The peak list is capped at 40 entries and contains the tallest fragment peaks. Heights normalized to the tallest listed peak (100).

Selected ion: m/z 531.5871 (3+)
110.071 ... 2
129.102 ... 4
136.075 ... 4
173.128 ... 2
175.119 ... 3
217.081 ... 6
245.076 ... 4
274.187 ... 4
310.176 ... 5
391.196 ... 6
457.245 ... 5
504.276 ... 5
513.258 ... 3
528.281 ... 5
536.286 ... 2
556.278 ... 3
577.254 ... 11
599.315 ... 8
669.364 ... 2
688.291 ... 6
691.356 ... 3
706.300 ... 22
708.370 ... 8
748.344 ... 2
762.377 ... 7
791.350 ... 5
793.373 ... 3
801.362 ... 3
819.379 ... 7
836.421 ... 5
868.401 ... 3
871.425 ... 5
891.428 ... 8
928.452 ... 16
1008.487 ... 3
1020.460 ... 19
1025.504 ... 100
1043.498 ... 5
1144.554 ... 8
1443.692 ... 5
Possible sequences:
- DEVTKEEYAAFYK - 0.99
Mods: none; Molecular formula: C73H105N15O25; Bond coverage: 8 of 12; Protein: Histidine kinase/HSP90-like ATPase domain-containing protein (CHLRE_09g386750v5, A8J1U1); Protein's organism: Chlamydomonas reinhardtii; Precursor neutral mass: 1591.739 Da; Specificity: one end was not made by the enzyme; Order not shown by the fragments: D1-E2, V3-K5, Y12-K13
Peaks accounted for: 129.102 [y1-H2O] | 136.075 [imm(Y)] | 217.081 [a2] | 245.076 [b2] | 310.176 [y2] | 457.245 [y3] | 528.281 [y4] | 599.315 [y5] | 762.377 [y6] | 891.428 [y7] | 1020.460 [y8]

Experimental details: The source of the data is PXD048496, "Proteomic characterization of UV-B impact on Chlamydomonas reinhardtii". The sample was obtained from Chlamydomonas reinhardtii. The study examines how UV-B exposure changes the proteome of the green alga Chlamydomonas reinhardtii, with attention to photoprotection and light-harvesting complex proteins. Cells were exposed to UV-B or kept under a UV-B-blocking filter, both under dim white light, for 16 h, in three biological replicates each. Cells disrupted with glass beads; membrane-enriched pellet solubilized in SDS/Laemmli, stacked in NuPAGE gel, in-gel trypsin digestion; nanoLC-MS/MS on a C18 column with 120-min gradient, Q Exactive HF, label-free. Conditions of this sample: material: cells, membrane-enriched pellet; treatment: UV-B; time: 16 h; medium: High Salt Medium. Protease: trypsin. Run on Q Exactive HF.